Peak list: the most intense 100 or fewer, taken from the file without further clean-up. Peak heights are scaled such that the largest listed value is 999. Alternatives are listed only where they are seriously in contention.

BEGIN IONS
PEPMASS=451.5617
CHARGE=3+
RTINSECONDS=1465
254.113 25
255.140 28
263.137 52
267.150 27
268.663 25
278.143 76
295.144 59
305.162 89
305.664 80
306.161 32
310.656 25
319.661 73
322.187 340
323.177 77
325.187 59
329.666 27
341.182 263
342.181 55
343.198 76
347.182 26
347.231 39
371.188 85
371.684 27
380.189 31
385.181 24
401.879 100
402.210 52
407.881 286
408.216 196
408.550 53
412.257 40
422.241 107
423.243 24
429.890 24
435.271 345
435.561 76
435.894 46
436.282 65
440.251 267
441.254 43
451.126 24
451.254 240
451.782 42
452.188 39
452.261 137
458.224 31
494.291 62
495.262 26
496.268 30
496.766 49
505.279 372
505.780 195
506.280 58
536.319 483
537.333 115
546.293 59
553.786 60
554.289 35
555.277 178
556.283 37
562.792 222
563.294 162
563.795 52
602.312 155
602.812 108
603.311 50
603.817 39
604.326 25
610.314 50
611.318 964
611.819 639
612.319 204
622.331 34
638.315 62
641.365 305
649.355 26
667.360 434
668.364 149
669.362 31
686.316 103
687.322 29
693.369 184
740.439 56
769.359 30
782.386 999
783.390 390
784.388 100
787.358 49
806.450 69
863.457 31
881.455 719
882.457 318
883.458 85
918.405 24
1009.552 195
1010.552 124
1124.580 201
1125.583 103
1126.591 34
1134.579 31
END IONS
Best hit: MPDKVDMTIFR
Conf.: confident
Modifications: none
Molecular formula: C59H97N15O17S2
Matched intensity: 76%
Bond coverage: 9 of 10
Taxon: Myxococcus xanthus
Residues whose order the peaks leave open: F10-R11
Interpreted peaks: 268.663 y4++, 305.162 y2-NH3, 322.187 y2, 341.182 PDK internal, 343.198 DKV internal, 407.881 y10+++, 408.216 y10+++ iso1, 408.550 y10+++ iso2, 435.271 y3, 440.251 PDKV internal, 441.254 PDKV internal iso1, 458.224 DKVD internal, 496.766 y8-NH3++, 505.279 y8++, 505.780 y8++ iso1, 506.280 y8++ iso2, 536.319 y4, 553.786 y9-H2O++, 554.289 y9-H2O++ iso1, 555.277 PDKVD internal, 556.283 PDKVD internal iso1, 562.792 y9++, 563.294 y9++ iso1, 563.795 y9++ iso2, 602.312 y10-H2O++, 602.812 y10-H2O++ iso1, 603.311 y10-H2O++ iso2, 603.817 y10-H2O++ iso3, 611.318 y10++, 611.819 y10++ iso1, 612.319 y10++ iso2, 649.355 y5-H2O, 667.360 y5, 668.364 y5 iso1, 669.362 y5 iso2, 686.316 b6, 687.322 b6 iso1, 782.386 y6, 783.390 y6 iso1, 784.388 y6 iso2, 881.455 y7, 882.457 y7 iso1, 883.458 y7 iso2, 918.405 b8, 1009.552 y8, 1010.552 y8 iso1, 1124.580 y9, 1125.583 y9 iso1, 1126.591 y9 iso2

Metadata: The specimen is from Myxococcus xanthus. Sample details: material: cells; treatment: biotin 100 µM and cephalexin 35 µg/ml; time: 4 h; medium: 1% CTT liquid medium; extract: streptavidin enrichment of biotinylated proteins, on-bead tryptic digest. Enzyme used for proteolysis: trypsin. Peptides were fragmented with HCD and the spectra were recorded on Orbitrap Exploris 480.